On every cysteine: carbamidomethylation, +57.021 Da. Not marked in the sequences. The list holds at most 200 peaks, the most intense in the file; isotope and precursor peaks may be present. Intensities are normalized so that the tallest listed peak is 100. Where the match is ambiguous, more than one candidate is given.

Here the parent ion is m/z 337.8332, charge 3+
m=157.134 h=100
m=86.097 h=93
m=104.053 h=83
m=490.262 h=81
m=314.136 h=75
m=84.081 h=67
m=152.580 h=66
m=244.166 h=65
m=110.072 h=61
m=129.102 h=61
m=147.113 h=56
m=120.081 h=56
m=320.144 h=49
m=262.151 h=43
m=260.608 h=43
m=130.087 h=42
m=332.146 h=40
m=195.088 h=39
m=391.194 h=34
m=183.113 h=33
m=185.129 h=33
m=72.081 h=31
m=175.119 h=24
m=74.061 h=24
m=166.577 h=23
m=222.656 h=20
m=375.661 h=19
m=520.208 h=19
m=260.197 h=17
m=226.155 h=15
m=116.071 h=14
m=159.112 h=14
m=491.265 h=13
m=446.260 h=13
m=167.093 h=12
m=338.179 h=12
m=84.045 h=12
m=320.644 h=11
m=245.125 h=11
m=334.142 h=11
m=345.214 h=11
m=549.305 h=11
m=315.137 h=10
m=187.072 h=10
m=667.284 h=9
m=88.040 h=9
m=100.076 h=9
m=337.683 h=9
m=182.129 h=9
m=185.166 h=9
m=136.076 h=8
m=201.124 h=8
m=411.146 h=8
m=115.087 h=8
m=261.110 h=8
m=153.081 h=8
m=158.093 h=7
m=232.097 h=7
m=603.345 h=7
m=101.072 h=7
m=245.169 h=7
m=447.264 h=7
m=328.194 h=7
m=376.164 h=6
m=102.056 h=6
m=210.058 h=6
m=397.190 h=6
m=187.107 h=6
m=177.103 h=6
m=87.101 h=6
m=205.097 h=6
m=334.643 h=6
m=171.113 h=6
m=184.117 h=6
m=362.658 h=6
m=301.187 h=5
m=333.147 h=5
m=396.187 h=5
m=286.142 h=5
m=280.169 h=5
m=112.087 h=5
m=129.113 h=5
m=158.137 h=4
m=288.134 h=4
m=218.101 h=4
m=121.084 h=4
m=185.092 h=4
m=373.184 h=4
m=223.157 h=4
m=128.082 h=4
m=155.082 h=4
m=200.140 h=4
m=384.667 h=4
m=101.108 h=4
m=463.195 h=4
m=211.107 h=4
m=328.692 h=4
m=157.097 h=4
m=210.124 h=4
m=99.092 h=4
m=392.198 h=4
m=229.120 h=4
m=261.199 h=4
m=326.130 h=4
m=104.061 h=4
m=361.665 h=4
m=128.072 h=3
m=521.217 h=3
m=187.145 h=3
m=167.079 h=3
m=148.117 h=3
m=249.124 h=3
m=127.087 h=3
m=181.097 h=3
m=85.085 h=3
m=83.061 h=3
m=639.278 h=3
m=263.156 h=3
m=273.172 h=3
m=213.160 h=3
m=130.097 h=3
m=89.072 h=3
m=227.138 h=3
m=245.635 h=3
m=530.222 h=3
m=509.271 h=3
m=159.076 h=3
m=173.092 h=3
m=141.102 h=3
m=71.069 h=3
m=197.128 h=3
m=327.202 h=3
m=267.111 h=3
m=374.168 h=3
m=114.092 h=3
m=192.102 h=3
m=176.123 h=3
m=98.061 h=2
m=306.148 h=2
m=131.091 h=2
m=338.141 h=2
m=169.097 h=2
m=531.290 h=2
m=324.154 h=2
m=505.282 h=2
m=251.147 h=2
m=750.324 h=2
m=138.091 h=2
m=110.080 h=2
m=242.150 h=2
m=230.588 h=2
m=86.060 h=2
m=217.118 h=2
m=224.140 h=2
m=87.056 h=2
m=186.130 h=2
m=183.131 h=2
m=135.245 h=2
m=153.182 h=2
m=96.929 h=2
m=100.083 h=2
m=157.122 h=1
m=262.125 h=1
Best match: HGHMGFTPK (99%)
Modified residues: none; Calculated monoisotopic mass: 1010.4756 Da; Mass error: +2.1 ppm; Cleavages seen: 7 of 8; Taxon: Caenorhabditis elegans; Neutral mass: 1010.478 Da; Order taken from the database: H1-G2
Peak labels: 104.053 imm(M); 314.136 b3-H2O; 84.081 imm(K-NH3); 244.166 y2; 110.072 imm(H); 129.102 y1-H2O; 147.113 y1; 120.081 imm(F); 260.608 b5^2; 130.087 y1-NH3; 332.146 b3; 195.088 b2; 74.061 y1^2; 166.577 b3^2; 375.661 b7-H2O^2; 520.208 b5; 226.155 y2-H2O; 167.093 a2; 334.142 b6^2; 345.214 y3; 549.305 y5; 315.137 b3-H2O isotope; 667.284 b6; 261.110 b5^2 isotope; 232.097 b4^2; 245.169 y2 isotope; 376.164 b7-H2O^2 isotope; 334.643 b6^2 isotope; 333.147 b3 isotope; 121.084 imm(F) isotope; 384.667 b7^2; 101.108 imm(K); 326.130 int(GHM); 167.079 b3^2 isotope; 148.117 y1 isotope; 85.085 imm(K-NH3) isotope; 639.278 a6; 227.138 y2-NH3; 327.202 y3-H2O; 131.091 y1-NH3 isotope; 531.290 y5-H2O

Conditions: Organisms in this study: Caenorhabditis elegans and Homo sapiens. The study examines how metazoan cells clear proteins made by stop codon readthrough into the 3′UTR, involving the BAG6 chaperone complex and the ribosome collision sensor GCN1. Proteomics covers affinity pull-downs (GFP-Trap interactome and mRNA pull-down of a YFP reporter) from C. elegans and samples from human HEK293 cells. Cleaved with trypsin. The peptide ions were fragmented by HCD; the mass spectrometer was Q Exactive HF.